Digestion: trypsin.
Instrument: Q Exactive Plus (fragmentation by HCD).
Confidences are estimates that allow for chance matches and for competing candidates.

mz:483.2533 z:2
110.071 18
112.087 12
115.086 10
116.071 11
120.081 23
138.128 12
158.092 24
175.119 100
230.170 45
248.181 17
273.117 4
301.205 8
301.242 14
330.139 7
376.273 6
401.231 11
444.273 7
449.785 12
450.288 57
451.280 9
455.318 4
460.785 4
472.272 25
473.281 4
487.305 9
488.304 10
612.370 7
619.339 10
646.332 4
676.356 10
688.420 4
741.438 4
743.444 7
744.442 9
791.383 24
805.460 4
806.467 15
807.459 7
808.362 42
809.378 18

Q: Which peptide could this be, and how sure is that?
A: (+229.16)-GNAFGDR
Confidence: high, 95%
Lower-ranked matches: -

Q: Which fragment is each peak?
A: 112.087 [imm(R-17)]; 120.081 [imm(F)]; 158.092 [y1-17]; 175.119 [y1]; 230.170 [whole tag]; 273.117 [y2-17]; 330.139 [y3-17]; 401.231 [b2]; 444.273 [a3]; 472.272 [b3]; 619.339 [b4]; 676.356 [b5]; 791.383 [b6]